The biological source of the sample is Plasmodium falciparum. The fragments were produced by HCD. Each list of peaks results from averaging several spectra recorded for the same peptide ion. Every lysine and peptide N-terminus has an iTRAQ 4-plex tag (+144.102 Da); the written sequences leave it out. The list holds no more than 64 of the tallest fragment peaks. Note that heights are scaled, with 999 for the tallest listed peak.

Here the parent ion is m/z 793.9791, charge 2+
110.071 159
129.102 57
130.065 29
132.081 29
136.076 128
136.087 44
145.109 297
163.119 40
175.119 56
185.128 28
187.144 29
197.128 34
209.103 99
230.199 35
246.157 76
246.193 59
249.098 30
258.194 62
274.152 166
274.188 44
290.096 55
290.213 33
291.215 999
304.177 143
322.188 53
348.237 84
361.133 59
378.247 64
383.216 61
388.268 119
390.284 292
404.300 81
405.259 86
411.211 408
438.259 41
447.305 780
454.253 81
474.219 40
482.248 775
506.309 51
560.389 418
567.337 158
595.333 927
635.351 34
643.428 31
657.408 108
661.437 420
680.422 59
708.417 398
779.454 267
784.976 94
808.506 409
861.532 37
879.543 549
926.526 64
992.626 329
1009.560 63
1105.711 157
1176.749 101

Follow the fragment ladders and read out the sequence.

With a charge of 2+, the precursor at m/z 793.9791 amounts to 1585.944 Da as a neutral molecule.

The y series goes from the C-terminus, and its starting value is water plus a proton (19.018):
y1 291.215: +272.197 = K(+144.10)
y2 390.284: +99.069 = V
y3 447.305: +57.021 = G
y4 560.389: +113.084 = L/I
y5 661.437: +101.048 = T
y6 808.506: +147.069 = F
y7 879.543: +71.037 = A
y8 992.626: +113.083 = L/I
y9 1105.711: +113.085 = L/I
y10 1176.749: +71.038 = A
Last y ion to MH+: 410.20 = a gap that may be E + H, after taking off the terminal +144.10 (this step gives no order)

The b series goes from the N-terminus, and its starting value is a proton (1.007):
b1 274.152: +273.145 = E with the terminal +144.10
b2 411.211: +137.059 = H
b3 482.248: +71.037 = A
b4 595.333: +113.085 = L/I
b5 708.417: +113.084 = L/I
b6 779.454: +71.037 = A
b7 926.526: +147.072 = F

It matches EHALLAFTLGVK, which is 1585.944 Da by calculation. Telling L from I takes more than these masses.

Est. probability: 99%
Fragment ions:
291.22 y1 +K
390.28 y2 +V
447.31 y3 +G
560.39 y4 +L
661.44 y5 +T
808.51 y6 +F
879.54 y7 +A
992.63 y8 +L
1105.71 y9 +L
1176.75 y10 +A
657.41 y11(2+) +H
274.15 b1 +E
411.21 b2 +H
482.25 b3 +A
595.33 b4 +L
708.42 b5 +L
779.45 b6 +A
926.53 b7 +F
274.19 y1-17
643.43 y5-18
861.53 y7-18
1009.56 b8-18
246.16 a1
383.22 a2
454.25 a3
567.34 a4
680.42 a5
784.98 precursor-18(2+)
185.13 int(AL)
209.10 int(HA)
322.19 int(HAL)
110.07 imm. H
145.11 whole tag